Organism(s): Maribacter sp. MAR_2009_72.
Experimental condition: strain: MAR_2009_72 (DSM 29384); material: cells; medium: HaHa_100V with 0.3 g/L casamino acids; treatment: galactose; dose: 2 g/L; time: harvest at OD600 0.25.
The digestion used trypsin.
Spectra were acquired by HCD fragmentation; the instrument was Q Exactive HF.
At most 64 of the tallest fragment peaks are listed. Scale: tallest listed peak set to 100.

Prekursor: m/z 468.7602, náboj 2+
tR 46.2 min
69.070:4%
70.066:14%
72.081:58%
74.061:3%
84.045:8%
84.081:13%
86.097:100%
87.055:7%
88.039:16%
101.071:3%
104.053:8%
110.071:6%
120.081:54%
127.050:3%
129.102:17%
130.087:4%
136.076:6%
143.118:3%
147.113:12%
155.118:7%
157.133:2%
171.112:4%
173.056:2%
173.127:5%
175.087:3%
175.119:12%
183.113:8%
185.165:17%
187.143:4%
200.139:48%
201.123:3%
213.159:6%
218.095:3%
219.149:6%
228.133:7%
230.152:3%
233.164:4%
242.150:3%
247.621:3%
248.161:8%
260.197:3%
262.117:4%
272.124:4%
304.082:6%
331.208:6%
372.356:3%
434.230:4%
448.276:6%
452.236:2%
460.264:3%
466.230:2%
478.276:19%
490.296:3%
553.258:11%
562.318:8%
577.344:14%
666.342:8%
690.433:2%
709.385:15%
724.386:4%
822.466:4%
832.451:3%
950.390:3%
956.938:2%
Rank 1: NLFNSLTK (prob. 0.99)
Mods: none; Formula: C42H69N11O13; Explained intensity: 52%; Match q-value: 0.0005; Measured neutral mass: 935.506 Da
Matched peaks: 74.061 [imm T]; 84.081 [imm K-NH3]; 86.097 [imm L/I]; 87.055 [a(1)+]; 120.081 [imm F]; 129.102 [y(1)-H2O+]; 130.087 [y(1)-NH3+]; 147.113 [y(1)+]; 173.127 [int SL-CO]; 183.113 [int SL-H2O]; 200.139 [a(2)+]; 201.123 [int SL]; 228.133 [b(2)+]; 230.152 [y(2)-H2O+]; 248.161 [y(2)+]; 262.117 [int FN]; 448.276 [y(4)+]; 562.318 [y(5)+]; 709.385 [y(6)+]; 822.466 [y(7)+]
Probable co-eluting peptide: GDVLSGFDK, 2+, precursor 469.24. Ions: 173.056 [b(2)+]; 272.124 [b(3)+]; 466.230 [y(4)+]; 553.258 [y(5)+]; 666.342 [y(6)+]